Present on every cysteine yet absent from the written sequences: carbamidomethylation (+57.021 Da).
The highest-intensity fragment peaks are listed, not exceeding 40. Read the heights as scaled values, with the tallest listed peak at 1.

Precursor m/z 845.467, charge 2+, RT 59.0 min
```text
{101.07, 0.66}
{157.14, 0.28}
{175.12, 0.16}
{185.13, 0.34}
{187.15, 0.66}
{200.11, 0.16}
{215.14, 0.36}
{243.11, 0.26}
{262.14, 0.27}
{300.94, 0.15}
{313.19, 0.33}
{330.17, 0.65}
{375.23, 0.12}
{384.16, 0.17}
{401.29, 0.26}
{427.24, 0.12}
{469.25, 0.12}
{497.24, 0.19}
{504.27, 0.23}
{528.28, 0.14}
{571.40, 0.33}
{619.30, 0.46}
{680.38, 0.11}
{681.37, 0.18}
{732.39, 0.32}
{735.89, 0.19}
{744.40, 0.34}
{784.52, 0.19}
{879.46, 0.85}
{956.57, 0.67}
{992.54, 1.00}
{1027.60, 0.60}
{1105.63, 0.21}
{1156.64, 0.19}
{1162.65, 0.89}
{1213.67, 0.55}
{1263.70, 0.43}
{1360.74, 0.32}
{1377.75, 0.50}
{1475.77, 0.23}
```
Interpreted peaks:
  262.14 y2
  375.23 y3
  504.27 y4
  619.30 y5
  732.39 y6
  879.46 y7
  992.54 y8
  1105.63 y9
  1162.65 y10
  1263.70 y11
  1377.75 y12
  185.13 b2
  313.19 b3
  427.24 b4
  528.28 b5
  744.40 y13-H2O(2+)
  680.38 b7-H2O
  681.37 b7-NH3
  157.14 a2
  200.11 AQ internal
  243.11 QN internal
  101.07 immonium Q
Hits:
  LAQNTGIIFIDEIDK, probability 99%
Modified residues: none; Intensity explained: 58%; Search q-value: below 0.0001; Neutral mass: 1688.919 Da; Residues the ladder does not order: L1-A2, D14-K15

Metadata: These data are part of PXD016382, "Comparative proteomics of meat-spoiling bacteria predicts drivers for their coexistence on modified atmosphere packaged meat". Recorded for this sample: material: bacterial cells; medium: meat simulation medium; time: exponential growth phase. Cleavage enzyme: trypsin. Measured on Q Exactive HF-X (HCD).